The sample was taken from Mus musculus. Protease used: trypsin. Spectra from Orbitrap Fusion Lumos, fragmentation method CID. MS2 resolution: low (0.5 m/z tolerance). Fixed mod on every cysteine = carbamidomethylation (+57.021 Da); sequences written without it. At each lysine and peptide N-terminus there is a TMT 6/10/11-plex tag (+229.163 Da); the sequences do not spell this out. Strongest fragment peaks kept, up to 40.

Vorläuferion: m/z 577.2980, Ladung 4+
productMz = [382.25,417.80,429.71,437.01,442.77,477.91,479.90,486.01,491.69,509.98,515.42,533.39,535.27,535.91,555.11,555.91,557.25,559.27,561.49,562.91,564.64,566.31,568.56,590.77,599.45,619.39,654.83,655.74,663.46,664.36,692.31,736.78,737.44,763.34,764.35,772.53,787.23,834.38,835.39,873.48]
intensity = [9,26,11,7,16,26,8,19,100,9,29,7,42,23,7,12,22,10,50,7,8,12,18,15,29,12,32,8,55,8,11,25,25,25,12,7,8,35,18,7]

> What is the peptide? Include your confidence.
LW[+31.9898]MAAM[+15.9949]QQDPVASSHK, 85%

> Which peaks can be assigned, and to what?
y(7) 2+	477.91
y(8) 2+	535.27
y(9) 2+	599.45
y(10) 2+	663.46
y(10) 3+	442.77
y(11) 2+	736.78
y(11) 3+	491.69
y(12) 2+	772.53
y(12) 3+	515.42
y(14) 2+	873.48
b(2)	561.49
b(3)	692.31
b(4)	763.34
b(5)	834.38
b(8) 2+	619.39
b(4) iso1	764.35
b(5) iso1	835.39

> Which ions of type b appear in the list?
b2, b3, b4, b5 and b8.

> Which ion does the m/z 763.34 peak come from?
The ion b(4) gives the peak at m/z 763.34; it corresponds to the first 4 residues (LWMA), charge 1+.

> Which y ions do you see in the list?
y7, y8, y9, y10, y11, y12 and y14.

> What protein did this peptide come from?
Glutathione S-transferase omega-1 (Gsto1, O09131), residues 200 to 215.